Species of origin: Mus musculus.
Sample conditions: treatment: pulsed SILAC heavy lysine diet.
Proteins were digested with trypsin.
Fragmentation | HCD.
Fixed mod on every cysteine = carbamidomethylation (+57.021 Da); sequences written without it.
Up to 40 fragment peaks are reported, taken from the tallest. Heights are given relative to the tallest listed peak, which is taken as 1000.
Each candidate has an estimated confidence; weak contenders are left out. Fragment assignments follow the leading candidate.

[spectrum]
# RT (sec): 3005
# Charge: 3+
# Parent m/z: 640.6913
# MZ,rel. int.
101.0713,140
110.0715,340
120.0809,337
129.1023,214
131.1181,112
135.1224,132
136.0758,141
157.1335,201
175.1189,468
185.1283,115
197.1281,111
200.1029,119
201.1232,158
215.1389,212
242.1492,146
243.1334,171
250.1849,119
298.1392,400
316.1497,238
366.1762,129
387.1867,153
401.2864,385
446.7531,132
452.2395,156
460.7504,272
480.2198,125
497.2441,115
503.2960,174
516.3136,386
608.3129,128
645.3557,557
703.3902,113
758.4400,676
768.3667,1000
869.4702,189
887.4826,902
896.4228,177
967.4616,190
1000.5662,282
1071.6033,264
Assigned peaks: 175.1189 y1 +R, 401.2864 y3 +LL, 516.3136 y4 +D, 645.3557 y5 +E, 758.4400 y6 +L, 887.4826 y7 +E, 1000.5662 y8 +I, 1071.6033 y9 +A, 366.1762 b3 +LDH, 480.2198 b4 +N, 608.3129 b5 +K, 460.7504 b8++ +IQA, 869.4702 y7-H2O, 703.3902 b6-H2O, 452.2395 b8-NH3++, 201.1232 a2, 157.1335 internal AI-CO, 185.1283 internal AI, 200.1029 internal QA, 215.1389 internal IE-CO, 242.1492 internal IQ, 243.1334 internal IE, 101.0713 imm. Q, 110.0715 imm. H
Interpretation: LDHNKIQAIELEDLLR
Confidence in the match: almost certain, 99%
PTMs: none; Elemental formula: C84H142N24O27; Theoretical neutral mass: 1919.0476 Da; Precursor error: +2.3 ppm; Matched intensity: 64%; Cleavages seen: 11 of 15; Taxon: Mus musculus; Specificity: one end was not made by the enzyme